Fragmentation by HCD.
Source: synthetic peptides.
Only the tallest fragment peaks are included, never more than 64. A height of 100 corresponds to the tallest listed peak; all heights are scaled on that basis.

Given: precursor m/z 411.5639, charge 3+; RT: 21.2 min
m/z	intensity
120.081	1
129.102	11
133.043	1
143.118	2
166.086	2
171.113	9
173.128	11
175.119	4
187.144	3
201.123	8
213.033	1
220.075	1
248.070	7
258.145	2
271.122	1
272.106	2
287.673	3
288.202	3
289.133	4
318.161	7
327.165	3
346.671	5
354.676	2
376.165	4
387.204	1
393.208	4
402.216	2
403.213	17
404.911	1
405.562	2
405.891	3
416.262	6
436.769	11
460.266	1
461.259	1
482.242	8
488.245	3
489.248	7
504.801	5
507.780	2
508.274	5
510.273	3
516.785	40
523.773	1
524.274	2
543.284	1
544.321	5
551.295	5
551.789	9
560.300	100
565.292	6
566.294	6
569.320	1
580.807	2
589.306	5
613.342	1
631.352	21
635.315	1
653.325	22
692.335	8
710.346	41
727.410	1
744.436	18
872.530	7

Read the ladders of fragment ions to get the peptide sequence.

At charge 3+, a precursor m/z of 411.5639 gives a neutral mass of 1231.670 Da.

y series, C-terminal residue first, counted from water plus a proton (19.018):
y1 175.119: +156.101 = R
y2 288.202: +113.083 = L/I
y3 416.262: +128.060 = Q
y4 544.321: +128.059 = Q
y5 631.352: +87.031 = S
y6 744.436: +113.084 = L/I
y7 872.530: +128.094 = K
MH+ - last y ion: 360.15 = a stretch that the mass alone does not identify

b series, N-terminal residue first, counted from a proton (1.007):
b2 201.123: +200.116 = a gap that could be L/I + S, or T + V
b4 489.248: +288.125 = a gap that could be C(+57.02) + K

Across the two ladders, b 201.123 to the complement of y 872.530: 160.03 = C(+57.02)

Combined: {200.116}C(cam)KLSQQLR. These steps give only the mass of each gap. L stands for leucine or isoleucine, which have the same mass.

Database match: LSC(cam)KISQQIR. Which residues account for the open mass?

LS accounts for the 200.116 gap (calc. 200.116).
Whole peptide: calculated 1231.671 Da, measured 1231.670.

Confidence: 0.99
Fragment ions: 175.119: y1 | 288.202: y2 | 416.262: y3 | 544.321: y4 | 631.352: y5 | 744.436: y6 | 872.530: y7 | 436.769: y7++ | 516.785: y8++ | 560.300: y9++ | 201.123: b2 | 489.248: b4 | 613.342: y5-H2O | 727.410: y6-NH3 | 507.780: y8-H2O++ | 508.274: y8-NH3++ | 551.295: y9-H2O++ | 551.789: y9-NH3++ | 173.128: a2 | 405.562: precursor-H2O+++ | 405.891: precursor-NH3+++ | 220.075: int. SC(cam)-CO | 248.070: int. SC(cam) | 289.133: int. C(cam)K | 376.165: int. SC(cam)K | 402.216: int. C(cam)KI | 133.043: C(cam) immonium